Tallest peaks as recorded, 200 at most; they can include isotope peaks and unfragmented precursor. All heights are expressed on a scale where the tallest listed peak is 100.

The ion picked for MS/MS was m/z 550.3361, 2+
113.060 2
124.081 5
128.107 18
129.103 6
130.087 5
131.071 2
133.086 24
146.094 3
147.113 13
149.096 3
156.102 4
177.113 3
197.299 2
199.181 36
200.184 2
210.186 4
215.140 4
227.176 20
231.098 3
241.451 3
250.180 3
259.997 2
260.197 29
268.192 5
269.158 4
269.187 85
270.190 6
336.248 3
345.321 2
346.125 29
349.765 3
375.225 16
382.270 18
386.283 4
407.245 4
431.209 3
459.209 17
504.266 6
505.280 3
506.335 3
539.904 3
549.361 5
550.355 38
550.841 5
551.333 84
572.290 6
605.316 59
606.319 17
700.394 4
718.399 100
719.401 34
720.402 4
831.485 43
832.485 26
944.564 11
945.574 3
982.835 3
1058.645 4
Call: [Acetyl]-ILLITEDLK [99%]
Chemical formula: C51H90N10O16 | Precursor mass error: +3.7 ppm | Intensity explained: 72% | Bonds covered: 8 of 8 | Protein match: Peptidyl-prolyl cis-trans isomerase D (PPID, Q08752) | Position in protein: 219-227 | Neutral mass: 1098.658 Da
Peak annotations: [(128.11, "a1"), (129.10, "y1-H2O"), (130.09, "y1-NH3"), (147.11, "y1"), (156.10, "b1"), (199.18, "internal LL-CO"), (200.18, "internal LL-CO iso1"), (215.14, "internal IT"), (227.18, "internal LL"), (231.10, "internal TE"), (260.20, "y2"), (269.19, "b2"), (270.19, "b2 iso1"), (346.13, "internal TED"), (375.23, "y3"), (382.27, "b3"), (459.21, "internal ITED"), (504.27, "y4"), (605.32, "y5"), (606.32, "y5 iso1"), (700.39, "y6-H2O"), (718.40, "y6"), (719.40, "y6 iso1"), (720.40, "y6 iso2"), (831.49, "y7"), (832.49, "y7 iso1"), (944.56, "y8"), (945.57, "y8 iso1")]

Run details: Sample from Homo sapiens. enzyme=trypsin. Frag. method: HCD.